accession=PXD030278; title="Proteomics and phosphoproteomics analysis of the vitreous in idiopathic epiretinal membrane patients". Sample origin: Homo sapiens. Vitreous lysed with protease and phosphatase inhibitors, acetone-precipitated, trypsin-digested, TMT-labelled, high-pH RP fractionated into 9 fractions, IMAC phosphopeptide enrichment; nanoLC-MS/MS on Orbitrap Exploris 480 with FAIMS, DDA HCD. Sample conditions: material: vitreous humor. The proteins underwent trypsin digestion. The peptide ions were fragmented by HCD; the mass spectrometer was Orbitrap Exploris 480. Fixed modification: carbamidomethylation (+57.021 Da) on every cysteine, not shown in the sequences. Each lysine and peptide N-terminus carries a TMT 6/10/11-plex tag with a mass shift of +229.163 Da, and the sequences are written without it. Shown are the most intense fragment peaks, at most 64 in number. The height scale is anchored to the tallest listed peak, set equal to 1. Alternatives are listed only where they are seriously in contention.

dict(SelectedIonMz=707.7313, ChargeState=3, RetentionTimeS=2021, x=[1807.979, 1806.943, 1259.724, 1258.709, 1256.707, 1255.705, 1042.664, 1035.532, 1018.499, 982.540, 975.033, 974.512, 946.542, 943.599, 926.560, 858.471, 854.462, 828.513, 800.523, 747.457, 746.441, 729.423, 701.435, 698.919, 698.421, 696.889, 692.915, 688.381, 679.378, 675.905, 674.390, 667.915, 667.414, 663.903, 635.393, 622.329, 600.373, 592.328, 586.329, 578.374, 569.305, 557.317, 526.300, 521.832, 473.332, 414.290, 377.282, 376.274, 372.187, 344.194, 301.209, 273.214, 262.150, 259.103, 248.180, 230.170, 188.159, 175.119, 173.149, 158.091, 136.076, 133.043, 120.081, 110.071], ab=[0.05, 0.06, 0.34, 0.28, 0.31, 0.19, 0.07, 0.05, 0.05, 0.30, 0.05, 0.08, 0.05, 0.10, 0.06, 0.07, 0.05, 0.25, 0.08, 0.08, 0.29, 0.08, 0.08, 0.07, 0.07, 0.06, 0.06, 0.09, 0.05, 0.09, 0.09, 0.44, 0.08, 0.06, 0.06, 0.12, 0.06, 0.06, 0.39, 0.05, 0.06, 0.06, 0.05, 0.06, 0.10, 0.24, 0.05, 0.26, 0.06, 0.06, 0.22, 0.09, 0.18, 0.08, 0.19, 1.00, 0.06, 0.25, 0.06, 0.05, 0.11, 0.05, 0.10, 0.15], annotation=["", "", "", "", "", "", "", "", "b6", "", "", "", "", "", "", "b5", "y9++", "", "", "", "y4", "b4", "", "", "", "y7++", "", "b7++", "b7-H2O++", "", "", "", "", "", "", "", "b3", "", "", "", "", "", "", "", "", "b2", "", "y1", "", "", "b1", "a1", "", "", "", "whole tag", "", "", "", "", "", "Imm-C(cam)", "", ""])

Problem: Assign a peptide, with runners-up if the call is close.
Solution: ALWEECKPCLK (confidence 0.99)

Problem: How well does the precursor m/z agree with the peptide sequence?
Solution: Taking 707.7316 as the calculated m/z, the error equals -0.5 ppm.